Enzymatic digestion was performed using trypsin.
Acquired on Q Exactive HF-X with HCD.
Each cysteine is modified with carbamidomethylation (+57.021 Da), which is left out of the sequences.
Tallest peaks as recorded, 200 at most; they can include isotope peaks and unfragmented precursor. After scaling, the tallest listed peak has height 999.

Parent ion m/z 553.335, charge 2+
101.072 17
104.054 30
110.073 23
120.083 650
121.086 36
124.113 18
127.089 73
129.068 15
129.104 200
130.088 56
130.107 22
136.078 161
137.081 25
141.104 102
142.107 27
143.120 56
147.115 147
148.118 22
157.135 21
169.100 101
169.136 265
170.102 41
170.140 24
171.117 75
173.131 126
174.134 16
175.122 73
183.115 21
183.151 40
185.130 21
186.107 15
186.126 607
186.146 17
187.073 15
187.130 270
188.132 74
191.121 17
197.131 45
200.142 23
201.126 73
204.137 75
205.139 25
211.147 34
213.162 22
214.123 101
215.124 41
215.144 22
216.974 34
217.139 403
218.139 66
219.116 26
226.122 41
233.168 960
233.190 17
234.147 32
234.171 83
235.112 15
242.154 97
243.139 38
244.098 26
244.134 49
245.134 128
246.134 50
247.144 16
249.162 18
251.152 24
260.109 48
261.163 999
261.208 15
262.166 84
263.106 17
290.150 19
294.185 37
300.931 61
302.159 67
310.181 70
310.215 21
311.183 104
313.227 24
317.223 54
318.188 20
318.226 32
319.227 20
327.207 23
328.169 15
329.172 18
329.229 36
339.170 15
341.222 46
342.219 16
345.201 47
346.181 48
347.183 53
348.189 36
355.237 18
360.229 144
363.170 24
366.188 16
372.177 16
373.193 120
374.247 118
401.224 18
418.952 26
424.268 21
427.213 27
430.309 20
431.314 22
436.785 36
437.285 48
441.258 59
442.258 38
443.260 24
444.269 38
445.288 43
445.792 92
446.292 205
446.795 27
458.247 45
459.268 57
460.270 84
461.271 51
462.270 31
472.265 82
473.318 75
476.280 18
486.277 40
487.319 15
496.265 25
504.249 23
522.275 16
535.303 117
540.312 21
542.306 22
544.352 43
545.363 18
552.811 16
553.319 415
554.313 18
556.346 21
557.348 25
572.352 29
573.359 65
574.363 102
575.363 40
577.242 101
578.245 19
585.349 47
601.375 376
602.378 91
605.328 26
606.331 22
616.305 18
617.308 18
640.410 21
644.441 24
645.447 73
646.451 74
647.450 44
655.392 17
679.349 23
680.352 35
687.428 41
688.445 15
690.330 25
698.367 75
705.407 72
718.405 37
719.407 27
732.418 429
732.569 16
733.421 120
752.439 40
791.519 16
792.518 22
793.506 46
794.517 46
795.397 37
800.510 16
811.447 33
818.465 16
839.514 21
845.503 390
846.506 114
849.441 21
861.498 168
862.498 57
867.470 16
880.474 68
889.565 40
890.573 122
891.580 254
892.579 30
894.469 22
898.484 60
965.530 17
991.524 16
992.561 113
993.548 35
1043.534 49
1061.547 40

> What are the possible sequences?
#1 LFIMGALVNK [very strong, 99%]

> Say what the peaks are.
immonium M 104.05, immonium F 120.08, immonium F M+1 121.09, y1-H2O+ 129.10, y1-NH3+ 130.09, y1-H2O+ M+1 130.11, y1+ 147.12, y1+ M+1 148.12, a2+ 233.17, a2+ M+1 234.17, internal-GAL 242.15, y2-NH3+ 244.13, internal-MGA 260.11, b2+ 261.16, b2+ M+1 262.17, internal-IMG 302.16, internal-LVN 327.21, internal-GALV 341.22, y3-H2O+ 342.22, y3+ 360.23, internal-IMGA 373.19, b3+ 374.25, y4+ 473.32, y5+ 544.35, y6+ 601.38, y6+ M+1 602.38, y7+ 732.42, y7+ M+1 733.42, b8+ 845.50, b8+ M+1 846.51, y9+ 992.56

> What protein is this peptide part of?
PTS mannose transporter subunit IID (levG, A0A1D2KE59, Brochothrix thermosphacta), residues 196 to 205.

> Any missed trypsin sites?
None.

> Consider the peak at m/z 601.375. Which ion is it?
m/z 601.375 represents y6+, namely the last 6 residues (GALVNK), charge 1+.